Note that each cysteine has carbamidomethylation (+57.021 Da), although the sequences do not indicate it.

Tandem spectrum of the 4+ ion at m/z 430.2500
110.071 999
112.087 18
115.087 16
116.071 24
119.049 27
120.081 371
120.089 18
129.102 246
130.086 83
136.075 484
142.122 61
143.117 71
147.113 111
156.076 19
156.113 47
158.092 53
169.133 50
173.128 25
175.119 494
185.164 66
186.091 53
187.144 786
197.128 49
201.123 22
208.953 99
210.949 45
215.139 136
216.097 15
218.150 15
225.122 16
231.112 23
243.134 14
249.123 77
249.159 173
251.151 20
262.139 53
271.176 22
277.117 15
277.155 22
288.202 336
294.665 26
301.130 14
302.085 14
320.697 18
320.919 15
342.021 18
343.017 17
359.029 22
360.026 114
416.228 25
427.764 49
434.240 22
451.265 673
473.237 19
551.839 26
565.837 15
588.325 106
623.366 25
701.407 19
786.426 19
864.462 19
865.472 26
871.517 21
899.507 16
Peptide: TIVIRRDYLHYIR, 0.99
Formula: C79H128N24O19
Theoretical neutral mass: 1716.9788 Da
Error: -4.6 ppm
Intensity explained: 68%
Bonds covered: 7 of 12
Protein match: Small ribosomal subunit protein uS17 (RPS11, P62280)
Residues: 85-97
Species: Homo sapiens
Neutral mass: 1716.971 Da
Order taken from the database: T1-I2, V3-D7
Peak assignments: 110.071 (imm(H)) | 112.087 (imm(R-NH3)) | 136.075 (imm(Y)) | 158.092 (y(1)-NH3) | 175.119 (y(1)) | 187.144 (a(2)) | 197.128 (b(2)-H2O) | 215.139 (b(2)) | 249.159 (internal YL-CO) | 251.151 (internal LH) | 271.176 (y(2)-NH3) | 277.155 (internal YL) | 288.202 (y(2)) | 294.665 (y(4)^2+) | 301.130 (internal HY) | 427.764 (b(7)^2+) | 434.240 (y(3)-NH3) | 451.265 (y(3)) | 565.837 (b(9)^2+) | 588.325 (y(4)) | 701.407 (y(5))

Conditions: The sample originates from Homo sapiens. Enzymatic digestion was performed using trypsin. Fragmentation used: HCD.